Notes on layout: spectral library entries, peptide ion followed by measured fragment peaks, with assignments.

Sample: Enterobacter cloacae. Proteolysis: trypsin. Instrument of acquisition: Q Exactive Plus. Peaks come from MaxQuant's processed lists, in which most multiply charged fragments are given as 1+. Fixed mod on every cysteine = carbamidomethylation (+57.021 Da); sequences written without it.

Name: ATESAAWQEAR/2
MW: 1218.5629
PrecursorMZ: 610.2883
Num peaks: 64
86.097 36
91.058 3
102.056 7 imm E
110.072 7
116.071 3
127.088 5
129.103 8
130.087 3
136.076 11
143.082 5
145.098 8 a(2)
147.113 6
155.082 7 b(2)-H2O
159.077 3
159.093 3 imm W
161.093 7
167.056 7
171.077 3
171.113 3
173.092 6 b(2)
175.120 8 y(1)
183.113 3
185.166 4
187.072 3
189.087 12
221.084 9
228.135 9
239.096 21
244.094 6
281.051 3
284.126 5 b(3)-H2O
284.161 19
285.011 10
299.062 20
302.172 6
315.204 5
355.071 100
371.159 3 b(4)-H2O
372.226 5
373.080 5
381.692 3
415.036 6
418.997 5
459.738 7
503.258 9 y(4)
510.292 6
558.291 6
625.321 3
689.340 20 y(5)
760.372 37 y(6)
787.428 3
818.398 4
819.401 43
831.410 13 y(7)
860.416 4
861.415 8
918.453 39 y(8)
924.424 3
950.489 3
1029.469 4 y(9)-H2O
1031.541 6
1031.550 6
1047.487 13 y(9)
1219.630 14
ID confidence: very strong, 99%

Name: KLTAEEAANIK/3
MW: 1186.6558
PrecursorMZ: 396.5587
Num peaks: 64
84.045 18 imm E-H2O
84.082 24 imm K-NH3
86.097 20 imm L/I
87.056 3 imm N
91.055 4
101.072 3
102.056 23 imm E
107.050 4
110.072 6
115.087 2
119.050 7
120.081 8
129.103 16 y(1)-H2O
130.051 5
130.087 6 y(1)-NH3
136.076 57
147.044 4
147.113 10 y(1)
155.082 2
158.093 4
173.093 2
175.120 18
186.088 4
187.108 3
200.140 3
201.124 3
204.135 5
226.083 3
229.119 3
235.145 7
242.187 2 b(2)
257.125 4 int AAN
260.198 5 y(2)
302.137 2 int TAE
315.166 2
338.184 16
343.237 3 b(3)
357.216 2 y(3)-NH3
374.238 9 y(3)
386.277 2 a(4)
393.215 6
414.272 9 b(4)
437.252 11
445.279 13 y(4)
451.231 2
488.322 4
516.317 14 y(5)
543.315 6 b(5)
550.339 8
589.386 3
600.195 3
617.219 4
617.380 3
627.349 4 y(6)-H2O
635.391 4
645.361 7 y(6)
664.378 2
672.357 3 b(6)
732.442 5
738.379 2
747.372 5
774.436 24
791.492 100
861.305 3
ID confidence: very strong, 99%

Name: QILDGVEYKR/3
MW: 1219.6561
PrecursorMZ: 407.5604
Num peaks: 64
86.097 100 imm L/I
88.040 3 imm D
101.072 2 a(1)
102.056 6 imm E
110.072 14
120.081 9
127.087 9
128.071 3
129.066 4
129.103 24 int GV-CO
130.066 3
130.087 5
130.097 3
136.076 6 imm Y
143.118 8
147.113 7
157.098 3 int GV
159.092 2
169.133 2
175.119 20 y(1)
183.113 3
196.145 8
197.129 19
199.181 27 int IL-CO
201.124 8 int LD-CO
214.156 5 a(2)
215.140 5
224.139 2 b(2)-H2O
227.176 6 int IL
229.120 4 int LD
233.643 3 y(3)^2+
239.114 3
244.166 12
267.109 6
274.186 3
286.142 3 int LDG
288.203 7
289.160 3 y(4)-H2O^2+
322.188 2
357.250 3
362.183 5
380.193 9
452.172 3
452.250 3 b(4)-H2O
455.242 4
458.302 3
466.278 10 y(3)
480.168 6
493.283 3
509.276 10 b(5)-H2O
559.346 3
565.256 12
572.356 2
573.343 3
588.348 45
590.314 6
595.320 29 y(4)
644.370 3
696.375 3
701.423 6
751.410 22 y(6)
866.439 17 y(7)
979.522 4 y(8)
1202.655 14
ID confidence: very strong, 99%

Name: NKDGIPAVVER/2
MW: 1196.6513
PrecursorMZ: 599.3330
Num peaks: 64
84.082 16 imm K-NH3
86.097 17 imm L/I
92.017 2
101.072 2
110.072 9
127.088 3
129.103 38
130.087 3
136.076 6
147.113 3
157.062 4
159.114 3
171.114 3
175.119 11 y(1)
176.020 5
184.109 5
198.124 5
199.108 7
209.092 14
225.136 2 b(2)-H2O
226.119 15 b(2)-NH3
230.150 4
243.146 10 b(2)
244.129 2
254.115 3
258.146 2
262.057 8
268.167 2 int GIP
272.089 4
272.124 2
286.143 3 int DGI
323.138 2
327.203 10
340.189 3
341.150 3 b(3)-NH3
358.174 7 b(3)
396.227 3
407.252 6
414.238 3 int KDGI
424.224 6
483.261 2
500.286 5 a(5)
528.279 11 b(5)
559.778 2
568.288 14
590.348 3
590.833 4
652.329 2
653.359 3 y(6)-NH3
670.390 100 y(6)
685.401 55
778.371 2
796.374 9
813.497 5
840.495 36 y(8)
909.458 4
914.546 3
955.523 48 y(9)
1011.597 40
1083.624 6 y(10)
1093.607 14
1098.630 15
1162.637 2
1197.704 46
ID confidence: very strong, 99%

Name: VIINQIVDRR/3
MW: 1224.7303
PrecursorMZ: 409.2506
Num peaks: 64
86.097 68 imm L/I
101.072 5 imm Q
102.056 2
110.072 6
112.088 2 imm R-NH3
120.081 7
127.087 2
129.103 10
130.087 5
136.076 3
143.118 2
147.113 7
157.134 3
159.093 2
166.062 2
166.114 2 y(2)^2+
173.129 3
175.120 15 y(1)
183.114 2
185.130 2
185.166 30 a(2)
197.130 2
199.181 6
201.125 2
203.104 3
213.160 7 b(2)
215.140 2
216.136 2
221.129 3
228.135 3 int IN
231.098 4
234.146 2
243.110 3 int NQ
260.197 2
285.137 2
288.203 2
331.221 17 y(2)
347.168 3
356.194 7 int INQ
442.235 2
460.251 3
469.279 2 int IINQ
514.357 6
528.291 6 y(4)-NH3
531.349 3
557.307 2
566.296 3
567.298 3
573.355 3
585.392 8
631.383 2
641.375 3 y(5)-NH3
668.413 2
702.423 2
769.436 2 y(6)-NH3
786.461 3 y(6)
815.479 4
857.485 3
883.479 3 y(7)-NH3
900.505 20 y(7)
911.477 3
996.560 5 y(8)-NH3
1013.589 100 y(8)
1126.675 30 y(9)
ID confidence: very strong, 99%